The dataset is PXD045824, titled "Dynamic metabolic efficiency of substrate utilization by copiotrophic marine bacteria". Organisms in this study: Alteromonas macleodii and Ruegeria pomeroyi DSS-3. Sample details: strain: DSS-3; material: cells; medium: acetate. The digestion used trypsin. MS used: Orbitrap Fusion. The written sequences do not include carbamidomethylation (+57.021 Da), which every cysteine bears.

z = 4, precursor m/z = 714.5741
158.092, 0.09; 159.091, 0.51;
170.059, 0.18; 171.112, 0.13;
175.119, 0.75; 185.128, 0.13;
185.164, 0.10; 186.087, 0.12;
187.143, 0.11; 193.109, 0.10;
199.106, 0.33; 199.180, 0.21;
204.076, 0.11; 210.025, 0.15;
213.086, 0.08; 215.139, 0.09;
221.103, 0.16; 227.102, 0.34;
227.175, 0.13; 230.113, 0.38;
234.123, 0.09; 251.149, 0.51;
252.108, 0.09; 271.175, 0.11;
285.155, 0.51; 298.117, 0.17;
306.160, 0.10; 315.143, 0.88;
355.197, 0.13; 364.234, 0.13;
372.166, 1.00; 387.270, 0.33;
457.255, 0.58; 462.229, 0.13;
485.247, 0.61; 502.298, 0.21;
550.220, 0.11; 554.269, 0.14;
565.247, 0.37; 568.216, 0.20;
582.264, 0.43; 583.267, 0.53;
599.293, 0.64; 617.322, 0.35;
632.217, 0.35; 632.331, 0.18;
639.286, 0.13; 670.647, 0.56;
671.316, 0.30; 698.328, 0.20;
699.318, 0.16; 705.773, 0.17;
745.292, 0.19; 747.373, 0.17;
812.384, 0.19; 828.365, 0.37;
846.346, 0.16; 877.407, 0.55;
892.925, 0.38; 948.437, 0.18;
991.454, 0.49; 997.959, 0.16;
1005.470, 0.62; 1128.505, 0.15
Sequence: HM(ox)MTDLTPEKDGQINHNMEDDVIR (0.50); or HMM(ox)TDLTPEKDGQINHNMEDDVIR (0.40)
Same sequence; the site is what is uncertain.
Explained peaks, taking the likeliest candidate:
m/z 158.092: y1-NH3
m/z 175.119: y1
m/z 221.103: b2-CH4SO
m/z 271.175: y2-NH3
m/z 355.197: PEK internal
m/z 387.270: y3
m/z 502.298: y4
m/z 568.216: b5-CH4SO
m/z 617.322: y5
m/z 632.217: b5
m/z 670.647: y17³⁺
m/z 745.292: b6
m/z 828.365: y14²⁺
m/z 846.346: b7
m/z 877.407: y7
m/z 948.437: y16-NH3²⁺
m/z 991.454: y8
m/z 1005.470: y17²⁺
m/z 1128.505: y9